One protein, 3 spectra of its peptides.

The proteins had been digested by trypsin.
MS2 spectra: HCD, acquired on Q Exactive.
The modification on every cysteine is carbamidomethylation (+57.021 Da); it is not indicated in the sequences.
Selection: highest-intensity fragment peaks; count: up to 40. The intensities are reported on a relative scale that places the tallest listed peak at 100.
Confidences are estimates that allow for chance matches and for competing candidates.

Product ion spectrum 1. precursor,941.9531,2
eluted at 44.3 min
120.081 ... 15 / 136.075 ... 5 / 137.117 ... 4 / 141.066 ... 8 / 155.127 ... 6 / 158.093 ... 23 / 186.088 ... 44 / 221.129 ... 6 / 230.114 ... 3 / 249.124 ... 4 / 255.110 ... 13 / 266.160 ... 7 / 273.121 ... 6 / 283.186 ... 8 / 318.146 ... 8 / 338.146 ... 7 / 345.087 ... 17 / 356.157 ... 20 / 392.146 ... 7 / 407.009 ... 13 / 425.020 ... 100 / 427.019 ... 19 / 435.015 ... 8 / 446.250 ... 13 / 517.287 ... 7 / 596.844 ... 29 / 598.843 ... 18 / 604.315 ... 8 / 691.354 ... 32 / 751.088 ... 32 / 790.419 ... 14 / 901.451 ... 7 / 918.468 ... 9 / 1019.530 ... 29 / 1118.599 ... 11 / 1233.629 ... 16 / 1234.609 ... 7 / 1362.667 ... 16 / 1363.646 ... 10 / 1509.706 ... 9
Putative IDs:
1) NASTFEDVTQVSSAYQK[+8.0142] (0.99)
Ions assigned:
b2: 186.088
y6: 691.354
y9: 1019.530
a2: 158.093
b4-H2O: 356.157
y11: 1233.629
y12: 1362.667
imm(F): 120.081
y7: 790.419
b3-H2O: 255.110
y3: 446.250
y10: 1118.599
y8: 918.468
y2: 283.186
y5: 604.315
y2-NH3: 266.160
FED internal: 392.146
y8-NH3: 901.451
y4: 517.287
b3: 273.121
TF-CO internal: 221.129
y1: 155.127
imm(Y): 136.075
TF internal: 249.124
y1-H2O: 137.117
TQ internal: 230.114

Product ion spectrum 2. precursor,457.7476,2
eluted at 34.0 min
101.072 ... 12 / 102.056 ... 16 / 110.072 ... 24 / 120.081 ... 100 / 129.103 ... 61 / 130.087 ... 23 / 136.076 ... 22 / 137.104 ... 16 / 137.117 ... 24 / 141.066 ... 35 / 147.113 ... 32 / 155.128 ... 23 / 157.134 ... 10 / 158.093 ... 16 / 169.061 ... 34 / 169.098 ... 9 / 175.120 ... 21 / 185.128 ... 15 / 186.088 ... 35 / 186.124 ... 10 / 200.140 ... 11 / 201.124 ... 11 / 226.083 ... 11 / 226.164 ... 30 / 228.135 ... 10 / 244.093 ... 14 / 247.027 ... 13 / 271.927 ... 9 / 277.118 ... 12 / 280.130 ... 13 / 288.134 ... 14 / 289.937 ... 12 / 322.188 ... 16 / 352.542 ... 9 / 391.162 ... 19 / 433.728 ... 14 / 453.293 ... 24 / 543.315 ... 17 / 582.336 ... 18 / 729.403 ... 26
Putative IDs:
1) ANFENLAK[+8.0142] (0.99)
Ions assigned:
imm(F): 120.081
b2: 186.088
b2-NH3: 169.061
y2: 226.164
y6: 729.403
y4: 453.293
y1-H2O: 137.117
y1: 155.128
NFE internal: 391.162
y5: 582.336
a2: 158.093
imm(E): 102.056

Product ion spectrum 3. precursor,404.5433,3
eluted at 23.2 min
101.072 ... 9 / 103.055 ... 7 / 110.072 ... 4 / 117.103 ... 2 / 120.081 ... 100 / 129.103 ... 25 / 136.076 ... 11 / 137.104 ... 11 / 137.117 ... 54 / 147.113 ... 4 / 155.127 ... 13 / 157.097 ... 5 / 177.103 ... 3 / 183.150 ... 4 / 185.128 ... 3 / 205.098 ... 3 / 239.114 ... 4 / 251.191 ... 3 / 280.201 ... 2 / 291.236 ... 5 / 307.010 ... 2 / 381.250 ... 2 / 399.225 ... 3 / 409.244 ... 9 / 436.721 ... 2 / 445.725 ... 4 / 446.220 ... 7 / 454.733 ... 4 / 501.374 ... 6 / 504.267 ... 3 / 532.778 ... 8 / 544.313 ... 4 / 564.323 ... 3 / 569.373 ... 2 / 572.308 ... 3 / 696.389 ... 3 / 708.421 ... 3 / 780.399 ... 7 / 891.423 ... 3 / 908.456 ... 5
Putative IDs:
1) FGVQTDR[+10.0083]QDK[+8.0142] (0.99)
Ions assigned:
imm(F): 120.081
y1-H2O: 137.117
GV-CO internal: 129.103
y1: 155.127
imm(Q): 101.072
y9(2+): 532.778
y7-NH3(2+): 446.220
y6: 780.399
y7: 908.456
GV internal: 157.097
y7(2+): 454.733
y7-H2O(2+): 445.725
y7-NH3: 891.423
y4: 564.323
b2: 205.098
y8(2+): 504.267
a2: 177.103

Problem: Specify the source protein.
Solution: Src substrate cortactin (CTTN, Q14247, Homo sapiens).

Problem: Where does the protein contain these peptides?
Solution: FGVQTDRQDK (236-245), NASTFEDVTQVSSAYQK (320-336), ANFENLAK (352-359).

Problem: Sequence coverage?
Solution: Residue count: 35 covered of 550 total (6%).